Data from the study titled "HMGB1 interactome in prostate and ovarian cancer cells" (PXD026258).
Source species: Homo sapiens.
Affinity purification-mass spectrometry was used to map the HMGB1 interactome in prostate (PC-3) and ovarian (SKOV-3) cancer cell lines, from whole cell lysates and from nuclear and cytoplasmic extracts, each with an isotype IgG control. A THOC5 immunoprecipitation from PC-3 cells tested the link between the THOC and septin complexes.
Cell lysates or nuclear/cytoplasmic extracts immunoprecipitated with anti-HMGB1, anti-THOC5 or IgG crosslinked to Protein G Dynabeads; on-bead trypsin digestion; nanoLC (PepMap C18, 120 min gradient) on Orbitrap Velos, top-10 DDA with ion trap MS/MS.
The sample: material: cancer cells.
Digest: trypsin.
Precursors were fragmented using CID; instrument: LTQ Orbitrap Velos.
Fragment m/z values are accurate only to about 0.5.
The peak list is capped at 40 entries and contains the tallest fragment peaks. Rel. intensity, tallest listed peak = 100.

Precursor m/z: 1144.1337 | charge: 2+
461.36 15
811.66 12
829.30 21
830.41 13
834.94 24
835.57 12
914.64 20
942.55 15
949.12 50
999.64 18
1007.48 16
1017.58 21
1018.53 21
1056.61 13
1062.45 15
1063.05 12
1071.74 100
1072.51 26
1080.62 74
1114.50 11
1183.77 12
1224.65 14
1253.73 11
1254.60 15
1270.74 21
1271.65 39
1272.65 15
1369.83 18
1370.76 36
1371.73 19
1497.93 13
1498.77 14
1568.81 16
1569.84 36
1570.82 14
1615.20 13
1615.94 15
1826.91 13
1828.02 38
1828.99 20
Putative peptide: LYDIDVAKVNTLIRPDGEKK (0.99)
Elemental formula: C102H171N27O32
Calculated mass: 2286.2583 Da
Mass error: -2.4 ppm
Bonds covered: 6 of 19
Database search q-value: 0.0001
Precursor neutral mass: 2286.253 Da
Order taken from the database: L1-V6, N10-L12, I13-D16, G17-K20
Peaks accounted for: b9 = 1017.58; y11 = 1270.74; y12 = 1369.83; b9-H2O = 999.64; y14 = 1568.81; y4 = 461.36; y8 = 942.55; y13 13C = 1498.77; y13 = 1497.93; b16 = 1826.91; y11-NH3 = 1253.73